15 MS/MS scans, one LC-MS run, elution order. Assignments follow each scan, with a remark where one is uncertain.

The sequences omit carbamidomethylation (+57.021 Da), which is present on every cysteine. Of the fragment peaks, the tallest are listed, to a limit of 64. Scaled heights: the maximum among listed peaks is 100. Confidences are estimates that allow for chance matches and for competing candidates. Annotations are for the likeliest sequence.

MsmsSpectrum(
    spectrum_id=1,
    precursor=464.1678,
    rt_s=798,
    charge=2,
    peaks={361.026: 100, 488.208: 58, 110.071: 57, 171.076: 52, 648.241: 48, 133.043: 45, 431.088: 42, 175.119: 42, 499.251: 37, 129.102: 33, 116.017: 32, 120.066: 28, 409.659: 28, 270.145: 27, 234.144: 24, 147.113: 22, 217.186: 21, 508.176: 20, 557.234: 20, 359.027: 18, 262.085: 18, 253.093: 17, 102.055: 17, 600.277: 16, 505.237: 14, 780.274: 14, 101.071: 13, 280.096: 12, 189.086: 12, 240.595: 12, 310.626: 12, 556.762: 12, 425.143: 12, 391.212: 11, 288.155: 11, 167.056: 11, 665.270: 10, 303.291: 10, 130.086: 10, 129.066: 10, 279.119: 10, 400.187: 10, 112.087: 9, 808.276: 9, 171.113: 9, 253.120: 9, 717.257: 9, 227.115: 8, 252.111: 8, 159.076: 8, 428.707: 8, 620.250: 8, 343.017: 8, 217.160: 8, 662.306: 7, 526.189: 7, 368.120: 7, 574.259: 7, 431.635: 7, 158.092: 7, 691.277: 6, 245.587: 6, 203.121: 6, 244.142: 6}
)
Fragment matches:
| m/z | ion |
|---|---|
| 120.066 | y(1) +T |
| 280.096 | y(2) +C |
| 244.142 | b(2) +SR |
| 488.208 | b(4) +ED |
| 648.241 | b(5) +C |
| 808.276 | b(6) +C |
| 102.055 | y(1)-H2O |
| 262.085 | y(2)-H2O |
| 227.115 | b(2)-NH3 |
| 620.250 | a(5) |
| 780.274 | a(6) |
| 112.087 | imm(R-NH3) |
| 133.043 | imm(C(cam)) |
Putative IDs:
- SREDCCT, probability 95%
Modifications: only the fixed ones
Formula: C32H54N12O16S2
Theoretical neutral mass: 926.3222 Da

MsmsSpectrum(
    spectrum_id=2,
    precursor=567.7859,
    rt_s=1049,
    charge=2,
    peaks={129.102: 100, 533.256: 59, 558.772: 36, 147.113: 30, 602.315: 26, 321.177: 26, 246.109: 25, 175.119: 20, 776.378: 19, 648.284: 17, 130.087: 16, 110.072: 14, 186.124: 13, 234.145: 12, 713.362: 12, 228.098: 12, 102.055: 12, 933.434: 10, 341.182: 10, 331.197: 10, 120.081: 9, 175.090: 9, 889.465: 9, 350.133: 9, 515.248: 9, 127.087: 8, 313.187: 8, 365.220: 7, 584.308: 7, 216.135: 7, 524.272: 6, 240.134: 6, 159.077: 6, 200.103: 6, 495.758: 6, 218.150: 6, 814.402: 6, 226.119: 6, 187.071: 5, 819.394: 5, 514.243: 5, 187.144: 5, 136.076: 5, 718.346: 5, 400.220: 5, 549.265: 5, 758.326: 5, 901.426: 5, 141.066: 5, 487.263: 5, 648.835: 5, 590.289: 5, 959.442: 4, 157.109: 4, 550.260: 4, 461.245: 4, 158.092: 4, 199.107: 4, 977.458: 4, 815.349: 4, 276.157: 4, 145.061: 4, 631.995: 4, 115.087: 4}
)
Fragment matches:
| m/z | ion |
|---|---|
| 147.113 | y(1) +K |
| 234.145 | y(2) +S |
| 321.177 | y(3) +S |
| 533.256 | y(5) +PD |
| 648.284 | y(6) +D |
| 776.378 | y(7) +K |
| 889.465 | y(8) +L |
| 495.758 | y(9)^2 +T |
| 524.272 | y(10)^2 +G |
| 145.061 | b(2) +SG |
| 246.109 | b(3) +T |
| 602.315 | b(6) +LKD |
| 814.402 | b(8) +PD |
| 901.426 | b(9) +S |
| 129.102 | y(1)-H2O |
| 130.087 | y(1)-NH3 |
| 216.135 | y(2)-H2O |
| 515.248 | y(5)-H2O |
| 228.098 | b(3)-H2O |
| 341.182 | b(4)-H2O |
| 584.308 | b(6)-H2O |
| 141.066 | internal GT-H2O |
| 159.077 | internal GT |
Putative IDs:
- SGTLKDPDSSK, probability 99%
Modifications: none
Formula: C46H79N13O20
Theoretical neutral mass: 1133.5564 Da

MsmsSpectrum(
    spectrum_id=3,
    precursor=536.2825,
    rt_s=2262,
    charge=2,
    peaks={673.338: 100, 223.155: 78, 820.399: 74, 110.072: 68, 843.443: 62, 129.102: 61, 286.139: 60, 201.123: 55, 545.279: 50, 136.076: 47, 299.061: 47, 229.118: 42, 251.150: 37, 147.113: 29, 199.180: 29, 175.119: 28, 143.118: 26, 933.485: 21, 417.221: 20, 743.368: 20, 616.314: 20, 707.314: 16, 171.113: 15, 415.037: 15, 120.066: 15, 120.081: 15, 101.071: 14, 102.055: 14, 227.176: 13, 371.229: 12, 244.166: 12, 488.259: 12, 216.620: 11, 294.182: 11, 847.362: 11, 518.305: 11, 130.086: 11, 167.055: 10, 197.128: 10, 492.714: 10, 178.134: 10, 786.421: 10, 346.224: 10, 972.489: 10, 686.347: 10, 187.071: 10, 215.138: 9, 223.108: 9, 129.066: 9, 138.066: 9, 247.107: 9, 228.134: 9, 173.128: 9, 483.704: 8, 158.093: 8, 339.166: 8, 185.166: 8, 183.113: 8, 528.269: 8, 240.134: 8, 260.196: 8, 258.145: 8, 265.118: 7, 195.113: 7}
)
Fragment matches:
| m/z | ion |
|---|---|
| 175.119 | y(1) +R |
| 417.221 | y(5) |
| 488.259 | y(6) +A |
| 545.279 | y(7) +G |
| 616.314 | y(8) +A |
| 673.338 | y(9) +G |
| 786.421 | y(10) +L |
| 843.443 | y(11) +G |
| 972.489 | y(12) +E |
| 229.118 | b(2) +VE |
| 286.139 | b(3) +G |
| 158.093 | y(1)-NH3 |
| 201.123 | a(2) |
| 258.145 | a(3) |
| 228.134 | internal GLG |
| 102.055 | imm(E) |
Putative IDs:
- VEGLGAGAGGAGR, probability 99%
Modifications: none
Formula: C43H74N16O16
Theoretical neutral mass: 1070.5469 Da

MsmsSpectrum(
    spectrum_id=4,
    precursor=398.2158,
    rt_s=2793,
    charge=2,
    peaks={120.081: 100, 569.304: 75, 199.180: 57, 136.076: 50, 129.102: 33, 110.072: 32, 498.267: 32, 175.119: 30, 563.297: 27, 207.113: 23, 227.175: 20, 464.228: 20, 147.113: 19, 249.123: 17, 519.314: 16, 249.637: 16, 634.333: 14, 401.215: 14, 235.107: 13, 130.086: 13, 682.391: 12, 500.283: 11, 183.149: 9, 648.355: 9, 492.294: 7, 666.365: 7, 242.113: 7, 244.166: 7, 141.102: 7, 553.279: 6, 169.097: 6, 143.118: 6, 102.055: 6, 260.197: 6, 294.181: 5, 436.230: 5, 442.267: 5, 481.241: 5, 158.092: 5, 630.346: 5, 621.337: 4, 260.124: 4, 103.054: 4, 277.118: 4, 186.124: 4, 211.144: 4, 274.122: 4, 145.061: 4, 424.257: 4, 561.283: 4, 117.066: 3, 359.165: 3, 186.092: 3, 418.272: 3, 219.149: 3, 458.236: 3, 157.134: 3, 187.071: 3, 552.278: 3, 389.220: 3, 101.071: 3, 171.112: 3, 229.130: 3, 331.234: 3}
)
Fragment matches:
| m/z | ion |
|---|---|
| 147.113 | y(1) +K |
| 260.197 | y(2) +L |
| 331.234 | y(3) +A |
| 519.314 | y(5) +TS |
| 648.355 | y(6) +E |
| 277.118 | b(2) +FE |
| 129.102 | y(1)-H2O |
| 130.086 | y(1)-NH3 |
| 630.346 | y(6)-H2O |
| 249.123 | a(2) |
| 242.113 | internal TSA-H2O |
| 260.124 | internal TSA |
| 102.055 | imm(E) |
| 120.081 | imm(F) |
Putative IDs:
- FETSALK, probability 95%
Modifications: none
Formula: C36H58N8O12
Theoretical neutral mass: 794.4174 Da

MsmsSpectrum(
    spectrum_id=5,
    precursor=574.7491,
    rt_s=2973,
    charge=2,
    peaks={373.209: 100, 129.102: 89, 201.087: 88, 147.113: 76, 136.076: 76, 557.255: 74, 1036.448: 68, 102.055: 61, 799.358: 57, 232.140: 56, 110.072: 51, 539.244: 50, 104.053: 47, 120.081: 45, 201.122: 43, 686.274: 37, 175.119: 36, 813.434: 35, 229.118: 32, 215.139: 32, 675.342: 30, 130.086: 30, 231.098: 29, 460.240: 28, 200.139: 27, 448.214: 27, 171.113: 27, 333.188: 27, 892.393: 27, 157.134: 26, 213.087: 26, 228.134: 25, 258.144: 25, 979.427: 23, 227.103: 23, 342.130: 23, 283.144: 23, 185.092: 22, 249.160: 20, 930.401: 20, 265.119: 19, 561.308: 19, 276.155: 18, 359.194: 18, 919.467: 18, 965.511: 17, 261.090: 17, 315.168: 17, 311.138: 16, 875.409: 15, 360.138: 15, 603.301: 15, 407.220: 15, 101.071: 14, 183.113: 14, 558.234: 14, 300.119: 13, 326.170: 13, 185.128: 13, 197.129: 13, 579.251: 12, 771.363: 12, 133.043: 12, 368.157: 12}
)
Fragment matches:
| m/z | ion |
|---|---|
| 686.274 | b(7) |
| 799.358 | b(8) +L |
| 930.401 | b(9) +M |
| 201.087 | y(2)-H2O |
| 771.363 | a(8) |
| 102.055 | imm(E) |
| 104.053 | imm(M) |
| 110.072 | imm(H) |
Putative IDs:
- ASSHSTDLMEA, probability 70%
- another sequence or form, probability 30%

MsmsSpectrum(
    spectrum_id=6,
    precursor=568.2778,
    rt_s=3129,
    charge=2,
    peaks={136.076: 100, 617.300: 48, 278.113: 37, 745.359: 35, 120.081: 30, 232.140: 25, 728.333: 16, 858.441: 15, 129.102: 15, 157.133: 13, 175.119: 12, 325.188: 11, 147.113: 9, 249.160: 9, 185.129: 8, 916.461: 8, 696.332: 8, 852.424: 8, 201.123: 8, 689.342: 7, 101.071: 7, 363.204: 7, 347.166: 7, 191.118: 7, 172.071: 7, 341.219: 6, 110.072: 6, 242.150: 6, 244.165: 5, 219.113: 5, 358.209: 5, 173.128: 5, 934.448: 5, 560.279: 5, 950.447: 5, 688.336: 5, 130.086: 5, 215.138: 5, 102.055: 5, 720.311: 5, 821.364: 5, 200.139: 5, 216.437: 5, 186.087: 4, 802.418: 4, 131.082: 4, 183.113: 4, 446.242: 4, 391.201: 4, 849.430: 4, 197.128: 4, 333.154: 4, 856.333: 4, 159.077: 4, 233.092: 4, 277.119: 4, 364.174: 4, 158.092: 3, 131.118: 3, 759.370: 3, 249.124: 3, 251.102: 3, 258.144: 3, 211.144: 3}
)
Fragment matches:
| m/z | ion |
|---|---|
| 175.119 | y(1) +R |
| 232.140 | y(2) +G |
| 347.166 | y(3) +N[Deamidated] |
| 560.279 | y(5) +NV |
| 617.300 | y(6) +G |
| 745.359 | y(7) +Q |
| 858.441 | y(8) +L |
| 278.113 | b(3) +GGY |
| 391.201 | b(4) +L |
| 158.092 | y(1)-NH3 |
| 728.333 | y(7)-NH3 |
| 363.204 | a(4) |
| 172.071 | internal GN |
| 186.087 | internal QG |
| 242.150 | internal LQ |
| 101.071 | imm(Q) |
| 136.076 | imm(Y) |
Putative IDs:
- GGYLQGNVN[Deamidated]GR, probability 99%
Modifications: deamidation on N9
Formula: C47H74N16O17
Theoretical neutral mass: 1134.5418 Da

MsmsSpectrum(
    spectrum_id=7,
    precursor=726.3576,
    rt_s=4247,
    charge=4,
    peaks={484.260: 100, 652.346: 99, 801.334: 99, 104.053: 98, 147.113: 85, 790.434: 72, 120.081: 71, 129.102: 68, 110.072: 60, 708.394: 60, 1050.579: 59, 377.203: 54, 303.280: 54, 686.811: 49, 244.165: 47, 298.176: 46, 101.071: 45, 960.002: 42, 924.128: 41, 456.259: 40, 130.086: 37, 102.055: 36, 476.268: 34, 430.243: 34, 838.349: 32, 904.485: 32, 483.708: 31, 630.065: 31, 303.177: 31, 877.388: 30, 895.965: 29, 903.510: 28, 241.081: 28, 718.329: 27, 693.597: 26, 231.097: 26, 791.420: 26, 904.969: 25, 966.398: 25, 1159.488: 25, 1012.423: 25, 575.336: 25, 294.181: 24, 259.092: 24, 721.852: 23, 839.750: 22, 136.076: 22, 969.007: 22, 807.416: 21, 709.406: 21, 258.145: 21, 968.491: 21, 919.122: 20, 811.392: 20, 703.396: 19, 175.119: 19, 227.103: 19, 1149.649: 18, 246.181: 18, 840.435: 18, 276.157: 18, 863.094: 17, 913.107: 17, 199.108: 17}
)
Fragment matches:
| m/z | ion |
|---|---|
| 147.113 | y(1) +K |
| 276.157 | y(2) +E |
| 377.203 | y(3) +T |
| 476.268 | y(4) +V |
| 575.336 | y(5) +V |
| 703.396 | y(6) +Q |
| 790.434 | y(7) +S |
| 903.510 | y(8) +I |
| 1050.579 | y(9) +F |
| 1149.649 | y(10) +V |
| 840.435 | y(14)^2 |
| 904.485 | y(15)^2 +Q |
| 968.491 | y(16)^2 +Q |
| 924.128 | y(24)^3 |
| 227.103 | b(4)^2 |
| 838.349 | b(8) |
| 966.398 | b(9) +Q |
| 483.708 | b(9)^2 |
| 919.122 | b(24)^3 |
| 129.102 | y(1)-H2O |
| 130.086 | y(1)-NH3 |
| 258.145 | y(2)-H2O |
| 895.965 | y(15)-NH3^2 |
| 960.002 | y(16)-NH3^2 |
| 721.852 | precursor-NH3^4 |
| 231.097 | internal TE |
| 101.071 | imm(Q) |
| 102.055 | imm(E) |
| 104.053 | imm(M) |
| 110.072 | imm(H) |
| 120.081 | imm(F) |
Putative IDs:
- MPSHQGAEQQQQQHHVFISQVVTEK as its M+1 isotope, probability 85%
- another sequence or form, probability 15%
Modifications: none
Formula: C124H193N39O40S
Theoretical neutral mass: 2900.3988 Da

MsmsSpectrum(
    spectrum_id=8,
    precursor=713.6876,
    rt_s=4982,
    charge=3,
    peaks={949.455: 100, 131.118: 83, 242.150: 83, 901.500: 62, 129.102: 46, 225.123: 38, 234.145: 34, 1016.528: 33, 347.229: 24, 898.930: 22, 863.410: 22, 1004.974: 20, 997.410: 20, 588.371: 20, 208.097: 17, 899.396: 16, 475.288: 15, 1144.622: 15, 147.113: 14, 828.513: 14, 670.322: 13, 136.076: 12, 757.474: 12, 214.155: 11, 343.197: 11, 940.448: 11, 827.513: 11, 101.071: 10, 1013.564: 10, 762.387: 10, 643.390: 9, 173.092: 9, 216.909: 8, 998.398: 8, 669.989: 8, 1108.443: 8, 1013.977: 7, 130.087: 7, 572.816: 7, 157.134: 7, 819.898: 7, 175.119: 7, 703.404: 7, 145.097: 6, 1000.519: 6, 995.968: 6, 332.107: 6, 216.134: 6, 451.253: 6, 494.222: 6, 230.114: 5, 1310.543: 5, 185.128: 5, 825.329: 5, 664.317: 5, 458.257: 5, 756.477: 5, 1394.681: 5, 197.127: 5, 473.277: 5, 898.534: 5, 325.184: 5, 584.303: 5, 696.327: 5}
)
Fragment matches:
| m/z | ion |
|---|---|
| 147.113 | y(1) +K |
| 234.145 | y(2) +S |
| 347.229 | y(3) +L |
| 475.288 | y(4) +Q |
| 588.371 | y(5) +I |
| 703.404 | y(6) +N[Deamidated] |
| 901.500 | y(8) +PT |
| 451.253 | y(8)^2 |
| 1016.528 | y(9) +D |
| 1144.622 | y(10) +K |
| 572.816 | y(10)^2 |
| 762.387 | y(13)^2 +ESY |
| 819.898 | y(14)^2 +D |
| 863.410 | y(15)^2 +S |
| 898.930 | y(16)^2 +A |
| 949.455 | y(17)^2 +T |
| 242.150 | b(2) +LQ |
| 343.197 | b(3) +T |
| 129.102 | y(1)-H2O |
| 130.087 | y(1)-NH3 |
| 216.134 | y(2)-H2O |
| 458.257 | y(4)-NH3 |
| 940.448 | y(17)-H2O^2 |
| 1004.974 | y(18)-NH3^2 |
| 225.123 | b(2)-NH3 |
| 325.184 | b(3)-H2O |
| 214.155 | a(2) |
| 145.097 | internal TA-CO |
| 173.092 | internal TA |
| 230.114 | internal QT |
| 332.107 | internal SDE |
| 494.222 | internal SYKD |
| 101.071 | imm(Q) |
| 136.076 | imm(Y) |
Putative IDs:
- LQTASDESYKDPTN[Deamidated]IQLSK, probability 98%
Modifications: deamidation on N14
Formula: C91H147N23O36
Theoretical neutral mass: 2138.0379 Da

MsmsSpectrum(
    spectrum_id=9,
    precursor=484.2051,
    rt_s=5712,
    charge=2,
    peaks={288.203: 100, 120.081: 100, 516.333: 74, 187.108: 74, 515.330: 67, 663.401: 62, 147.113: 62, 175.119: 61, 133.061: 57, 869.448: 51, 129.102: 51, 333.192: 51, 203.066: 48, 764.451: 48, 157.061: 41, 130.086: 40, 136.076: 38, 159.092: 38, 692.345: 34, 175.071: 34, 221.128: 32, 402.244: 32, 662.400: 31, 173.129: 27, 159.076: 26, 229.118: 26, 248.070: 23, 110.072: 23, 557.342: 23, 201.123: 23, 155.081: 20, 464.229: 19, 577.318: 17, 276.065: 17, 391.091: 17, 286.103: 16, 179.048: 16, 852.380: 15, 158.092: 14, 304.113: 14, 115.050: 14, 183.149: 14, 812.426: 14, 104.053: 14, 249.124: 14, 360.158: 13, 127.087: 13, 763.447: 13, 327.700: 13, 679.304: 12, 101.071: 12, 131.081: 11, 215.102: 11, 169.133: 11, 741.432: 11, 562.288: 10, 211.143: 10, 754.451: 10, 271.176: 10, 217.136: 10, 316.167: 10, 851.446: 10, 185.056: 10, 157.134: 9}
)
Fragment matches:
| m/z | ion |
|---|---|
| 147.113 | y(1) +K |
| 333.192 | y(2) +W |
| 464.229 | y(3) +M |
| 577.318 | y(4) +L |
| 692.345 | y(5) +D |
| 852.380 | y(6) +C |
| 276.065 | b(2) +N[Deamidated]C |
| 391.091 | b(3) +D |
| 129.102 | y(1)-H2O |
| 130.086 | y(1)-NH3 |
| 316.167 | y(2)-NH3 |
| 248.070 | a(2) |
| 104.053 | imm(M) |
| 159.092 | imm(W) |
Putative IDs:
- N[Deamidated]CDLMWK, probability 99%
Modifications: deamidation on N1
Formula: C41H62N10O13S2
Theoretical neutral mass: 966.3939 Da

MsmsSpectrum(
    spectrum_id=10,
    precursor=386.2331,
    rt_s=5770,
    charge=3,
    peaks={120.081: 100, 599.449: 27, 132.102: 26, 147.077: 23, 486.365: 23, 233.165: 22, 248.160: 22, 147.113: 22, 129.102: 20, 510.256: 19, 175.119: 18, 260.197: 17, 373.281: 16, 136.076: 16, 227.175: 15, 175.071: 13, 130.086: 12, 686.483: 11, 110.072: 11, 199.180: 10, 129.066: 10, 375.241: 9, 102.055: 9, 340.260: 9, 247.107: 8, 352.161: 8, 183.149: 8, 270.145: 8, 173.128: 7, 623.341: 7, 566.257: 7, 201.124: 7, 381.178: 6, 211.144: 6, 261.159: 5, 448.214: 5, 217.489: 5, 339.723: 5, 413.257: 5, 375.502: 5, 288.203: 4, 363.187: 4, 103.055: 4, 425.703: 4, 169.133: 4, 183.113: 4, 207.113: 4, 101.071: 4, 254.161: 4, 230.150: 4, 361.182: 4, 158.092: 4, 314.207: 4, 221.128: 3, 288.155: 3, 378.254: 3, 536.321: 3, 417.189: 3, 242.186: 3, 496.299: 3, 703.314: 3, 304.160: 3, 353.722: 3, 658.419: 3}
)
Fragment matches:
| m/z | ion |
|---|---|
| 132.102 | y(1) +L |
| 254.161 | b(2) +RP |
| 496.299 | b(4) +NK |
| 353.722 | b(6)^2 +PL |
| 120.081 | imm(F) |
Putative IDs:
- RPNKPLFTAL, probability 40%
- another sequence or form, probability 60%

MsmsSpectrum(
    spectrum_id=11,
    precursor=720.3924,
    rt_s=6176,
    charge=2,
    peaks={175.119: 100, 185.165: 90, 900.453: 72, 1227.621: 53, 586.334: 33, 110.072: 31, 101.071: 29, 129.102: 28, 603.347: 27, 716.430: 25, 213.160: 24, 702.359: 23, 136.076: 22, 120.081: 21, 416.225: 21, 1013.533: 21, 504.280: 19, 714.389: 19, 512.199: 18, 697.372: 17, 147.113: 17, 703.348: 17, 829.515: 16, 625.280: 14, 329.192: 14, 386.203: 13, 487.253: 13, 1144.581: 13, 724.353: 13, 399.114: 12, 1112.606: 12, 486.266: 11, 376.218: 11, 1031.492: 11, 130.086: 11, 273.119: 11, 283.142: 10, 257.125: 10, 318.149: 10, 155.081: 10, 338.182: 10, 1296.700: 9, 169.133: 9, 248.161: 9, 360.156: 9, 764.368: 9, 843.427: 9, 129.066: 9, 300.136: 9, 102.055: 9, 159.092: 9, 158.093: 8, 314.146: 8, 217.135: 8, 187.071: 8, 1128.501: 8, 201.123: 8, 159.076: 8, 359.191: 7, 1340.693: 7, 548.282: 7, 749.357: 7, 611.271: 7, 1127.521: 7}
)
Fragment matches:
| m/z | ion |
|---|---|
| 147.113 | y(1) +K |
| 248.161 | y(2) +T |
| 376.218 | y(3) +Q |
| 504.280 | y(4) +Q |
| 603.347 | y(5) +V |
| 716.430 | y(6) +L |
| 829.515 | y(7) +L |
| 1112.606 | y(10) +D[Dehydrated]GE |
| 1227.621 | y(11) +D |
| 213.160 | b(2) +VL |
| 611.271 | b(6) |
| 724.353 | b(7) +L |
| 129.102 | y(1)-H2O |
| 130.086 | y(1)-NH3 |
| 359.191 | y(3)-NH3 |
| 486.266 | y(4)-H2O |
| 487.253 | y(4)-NH3 |
| 185.165 | a(2) |
| 399.114 | internal DD[Dehydrated]GE |
| 101.071 | imm(Q) |
| 102.055 | imm(E) |
Putative IDs:
- VLDD[Dehydrated]GELLVQQTK, probability 45%
- VLDDGE[Dehydrated]LLVQQTK, probability 35%
- VLD[Dehydrated]DGELLVQQTK, probability 10%

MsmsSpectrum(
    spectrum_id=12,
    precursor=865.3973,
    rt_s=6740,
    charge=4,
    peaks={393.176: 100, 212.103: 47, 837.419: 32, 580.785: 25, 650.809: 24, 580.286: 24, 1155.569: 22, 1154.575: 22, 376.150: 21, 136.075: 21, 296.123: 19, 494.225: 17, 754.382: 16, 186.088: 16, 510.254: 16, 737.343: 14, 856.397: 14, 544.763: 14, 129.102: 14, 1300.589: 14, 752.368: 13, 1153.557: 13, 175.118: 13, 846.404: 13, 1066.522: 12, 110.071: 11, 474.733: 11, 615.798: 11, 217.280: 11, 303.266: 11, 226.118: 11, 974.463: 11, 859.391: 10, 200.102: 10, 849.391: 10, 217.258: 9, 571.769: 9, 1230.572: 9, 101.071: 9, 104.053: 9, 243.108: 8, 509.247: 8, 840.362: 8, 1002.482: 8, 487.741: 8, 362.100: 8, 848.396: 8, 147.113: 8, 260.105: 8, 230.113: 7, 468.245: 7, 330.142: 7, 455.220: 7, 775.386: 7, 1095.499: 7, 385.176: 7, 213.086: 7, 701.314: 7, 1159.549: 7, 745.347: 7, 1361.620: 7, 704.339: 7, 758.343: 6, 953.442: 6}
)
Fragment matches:
| m/z | ion |
|---|---|
| 296.123 | y(2) +NY |
| 393.176 | y(3) +P |
| 494.225 | y(4) +T |
| 212.103 | b(2) +NP |
| 704.339 | b(6) |
| 775.386 | b(7) +A |
| 974.463 | b(9) +AQ |
| 487.741 | b(9)^2 |
| 544.763 | b(10)^2 +N |
| 1159.549 | b(11) +A |
| 580.286 | b(11)^2 |
| 615.798 | b(12)^2 +A |
| 1361.620 | b(13) +M |
| 745.347 | b(15)^2 +GA |
| 1095.499 | b(22)^2 |
| 376.150 | y(3)-NH3 |
| 758.343 | b(7)-NH3 |
| 571.769 | b(11)-NH3^2 |
| 701.314 | b(14)-NH3^2 |
| 186.088 | internal NA |
| 200.102 | internal QA |
| 226.118 | internal QP |
| 230.113 | internal QT |
| 243.108 | internal QN |
| 260.105 | internal AMG |
| 455.220 | internal QPQT |
| 101.071 | imm(Q) |
| 104.053 | imm(M) |
| 110.071 | imm(H) |
| 136.075 | imm(Y) |
| 580.785 | b(11)^2 M+1 |
Putative IDs:
- NPHVQQAAQNAAMGAAQGAMNQPQTQYSATPNY, probability 90%
Modifications: none
Formula: C144H220N46O50S2
Theoretical neutral mass: 3457.5528 Da

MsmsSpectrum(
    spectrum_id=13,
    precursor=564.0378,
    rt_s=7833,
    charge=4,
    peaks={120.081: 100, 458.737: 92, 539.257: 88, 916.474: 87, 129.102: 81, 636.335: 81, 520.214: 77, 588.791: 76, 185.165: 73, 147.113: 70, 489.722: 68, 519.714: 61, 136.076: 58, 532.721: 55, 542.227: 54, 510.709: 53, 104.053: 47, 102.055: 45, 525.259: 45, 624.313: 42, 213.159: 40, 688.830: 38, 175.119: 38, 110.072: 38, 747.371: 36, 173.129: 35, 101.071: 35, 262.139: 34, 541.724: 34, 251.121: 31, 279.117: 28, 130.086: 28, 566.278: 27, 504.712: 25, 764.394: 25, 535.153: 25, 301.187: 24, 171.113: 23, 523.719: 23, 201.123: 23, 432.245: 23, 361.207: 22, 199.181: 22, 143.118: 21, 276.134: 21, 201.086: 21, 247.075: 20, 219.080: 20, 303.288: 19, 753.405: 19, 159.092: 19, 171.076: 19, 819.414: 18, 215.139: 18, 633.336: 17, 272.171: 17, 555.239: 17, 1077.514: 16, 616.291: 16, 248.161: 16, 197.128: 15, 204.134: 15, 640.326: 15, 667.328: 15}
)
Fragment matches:
| m/z | ion |
|---|---|
| 147.113 | y(1) +K |
| 262.139 | y(2) +D |
| 361.207 | y(3) +V |
| 432.245 | y(4) +A |
| 636.335 | y(6) +GF |
| 764.394 | y(7) +Q |
| 566.278 | b(4) |
| 489.722 | b(8)^2 |
| 1077.514 | b(9) +V |
| 539.257 | b(9)^2 |
| 588.791 | b(10)^2 +V |
| 624.313 | b(11)^2 +A |
| 688.830 | b(12)^2 +E |
| 129.102 | y(1)-H2O |
| 130.086 | y(1)-NH3 |
| 747.371 | y(7)-NH3 |
| 276.134 | internal GFA |
| 101.071 | imm(Q) |
| 102.055 | imm(E) |
| 110.072 | imm(H) |
| 120.081 | imm(F) |
Putative IDs:
- R[Deamidated]DRHPEEGVVAELQGFAVDK, probability 50%
- RDR[Deamidated]HPEEGVVAELQGFAVDK, probability 35%
- another sequence or form, probability 15%

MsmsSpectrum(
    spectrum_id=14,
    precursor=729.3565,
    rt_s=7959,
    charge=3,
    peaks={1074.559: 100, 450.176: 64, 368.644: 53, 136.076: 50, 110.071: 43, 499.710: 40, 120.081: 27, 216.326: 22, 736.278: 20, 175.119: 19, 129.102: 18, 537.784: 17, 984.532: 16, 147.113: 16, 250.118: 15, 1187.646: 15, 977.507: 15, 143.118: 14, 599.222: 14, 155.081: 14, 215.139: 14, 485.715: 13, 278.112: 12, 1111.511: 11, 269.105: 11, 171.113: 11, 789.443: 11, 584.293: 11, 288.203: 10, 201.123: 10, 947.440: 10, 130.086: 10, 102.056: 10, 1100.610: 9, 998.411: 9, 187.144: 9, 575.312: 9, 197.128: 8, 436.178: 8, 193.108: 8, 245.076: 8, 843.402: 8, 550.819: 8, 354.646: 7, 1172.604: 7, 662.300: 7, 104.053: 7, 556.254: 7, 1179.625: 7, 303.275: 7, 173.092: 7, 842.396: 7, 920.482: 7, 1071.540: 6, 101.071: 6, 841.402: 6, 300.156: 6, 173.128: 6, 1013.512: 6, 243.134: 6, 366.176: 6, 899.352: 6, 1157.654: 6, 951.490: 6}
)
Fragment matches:
| m/z | ion |
|---|---|
| 175.119 | y(1) +R |
| 575.312 | y(5) |
| 789.443 | y(7) +TL |
| 920.482 | y(8) +M |
| 977.507 | y(9) +G |
| 1074.559 | y(10) +P |
| 537.784 | y(10)^2 |
| 1187.646 | y(11) +L |
| 269.105 | b(2) +HM |
| 599.222 | b(6) |
| 736.278 | b(7) +H |
| 368.644 | b(7)^2 |
| 899.352 | b(8) +Y |
| 450.176 | b(8)^2 |
| 998.411 | b(9) +V |
| 499.710 | b(9)^2 |
| 1111.511 | b(10) +L |
| 556.254 | b(10)^2 |
| 155.081 | internal PG |
| 173.128 | internal LS-CO |
| 187.144 | internal TL-CO |
| 197.128 | internal TL-H2O |
| 201.123 | internal LS |
| 215.139 | internal TL |
| 102.056 | imm(E) |
| 104.053 | imm(M) |
| 110.071 | imm(H) |
| 136.076 | imm(Y) |
Putative IDs:
- HMGASDHYVLPGMTLSLAER as its M+1 isotope, probability 99%
Modifications: none
Formula: C94H149N27O29S2
Theoretical neutral mass: 2184.0456 Da

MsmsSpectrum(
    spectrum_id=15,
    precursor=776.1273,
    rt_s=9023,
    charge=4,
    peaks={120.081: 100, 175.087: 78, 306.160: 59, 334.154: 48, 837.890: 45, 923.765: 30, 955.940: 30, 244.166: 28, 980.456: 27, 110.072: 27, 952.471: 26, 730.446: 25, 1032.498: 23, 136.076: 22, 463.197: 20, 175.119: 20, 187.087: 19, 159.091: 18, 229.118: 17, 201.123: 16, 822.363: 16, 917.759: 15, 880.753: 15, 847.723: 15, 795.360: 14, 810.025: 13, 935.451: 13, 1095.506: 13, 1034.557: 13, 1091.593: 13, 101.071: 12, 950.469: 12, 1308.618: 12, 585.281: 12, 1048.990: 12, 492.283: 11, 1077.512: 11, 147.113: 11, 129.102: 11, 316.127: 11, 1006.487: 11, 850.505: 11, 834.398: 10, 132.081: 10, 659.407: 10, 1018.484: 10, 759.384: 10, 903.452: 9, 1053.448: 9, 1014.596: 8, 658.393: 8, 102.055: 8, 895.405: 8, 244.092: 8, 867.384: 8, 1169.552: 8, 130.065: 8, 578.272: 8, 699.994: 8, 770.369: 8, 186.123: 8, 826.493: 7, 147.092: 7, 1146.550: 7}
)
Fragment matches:
| m/z | ion |
|---|---|
| 147.113 | y(1) +K |
| 822.363 | y(7) |
| 935.451 | y(8) +L |
| 1006.487 | y(9) +A |
| 129.102 | b(2)^2 +KK |
| 834.398 | b(16)^2 |
| 955.940 | b(18)^2 +QD |
| 101.071 | imm(Q) |
| 102.055 | imm(E) |
| 110.072 | imm(H) |
Putative IDs:
- KKSEPSSPDHGSSTIEQDLAALDAEMTQK as its M+1 isotope, probability 90%
Modifications: none
Formula: C128H210N36O51S
Theoretical neutral mass: 3099.4666 Da

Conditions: The specimen is from Homo sapiens. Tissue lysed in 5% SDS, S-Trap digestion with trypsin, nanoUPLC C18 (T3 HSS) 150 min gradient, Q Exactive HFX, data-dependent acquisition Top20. Conditions of this sample: material: brain tissue; clinical group: idiopathic Parkinson's disease. Cleaved with trypsin. Precursors were fragmented using HCD.